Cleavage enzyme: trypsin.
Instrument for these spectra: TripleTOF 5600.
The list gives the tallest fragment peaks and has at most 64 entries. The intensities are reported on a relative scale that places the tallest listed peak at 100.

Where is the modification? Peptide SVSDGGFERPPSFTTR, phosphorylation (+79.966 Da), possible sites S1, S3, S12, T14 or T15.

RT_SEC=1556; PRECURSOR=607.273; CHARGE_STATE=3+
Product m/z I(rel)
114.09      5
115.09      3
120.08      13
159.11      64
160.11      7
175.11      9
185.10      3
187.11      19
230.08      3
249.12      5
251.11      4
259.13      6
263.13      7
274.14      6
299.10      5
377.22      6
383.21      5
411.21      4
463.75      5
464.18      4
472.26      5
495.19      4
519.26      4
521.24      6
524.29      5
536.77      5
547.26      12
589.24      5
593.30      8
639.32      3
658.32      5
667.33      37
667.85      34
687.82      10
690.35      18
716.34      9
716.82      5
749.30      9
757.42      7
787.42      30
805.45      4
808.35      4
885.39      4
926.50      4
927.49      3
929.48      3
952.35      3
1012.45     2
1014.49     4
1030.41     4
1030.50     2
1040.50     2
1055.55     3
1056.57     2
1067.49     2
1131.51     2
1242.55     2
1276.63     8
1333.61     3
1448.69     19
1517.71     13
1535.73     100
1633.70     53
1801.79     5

The answer is S12, corresponding to SVSDGGFERPPS[Phospho]FTTR. The modification must be on S12, not on T14, to fit y3+ at 377.22 and y4+ at 524.29. S12 fits y3+ at 377.22 and y4+ at 524.29; the alternative, T15, fails to. With the modification on S12 there is a fit to b3+ at 274.14, y11++ at 687.82 and y12++ at 716.34; with it on S3 there is not.

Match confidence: confident
Labelled peaks: 120.08: F immonium | 159.11: a2+ | 187.11: b2+ | 274.14: b3+ | 377.22: y3+ | 472.26: y8-H3PO4++ | 521.24: y8++ | 524.29: y4+ | 536.77: y9-H3PO4++ | 593.30: y5-H3PO4+ | 667.33: y12-H3PO4++ | 687.82: y11++ | 690.35: y6-H3PO4+ | 716.34: y12++ | 787.42: y7-H3PO4+ | 808.35: y14-H2O++ | 885.39: y7+ | 1276.63: y11-H3PO4+ | 1448.69: y13-H3PO4+ | 1535.73: y14-H3PO4+ | 1633.70: y14+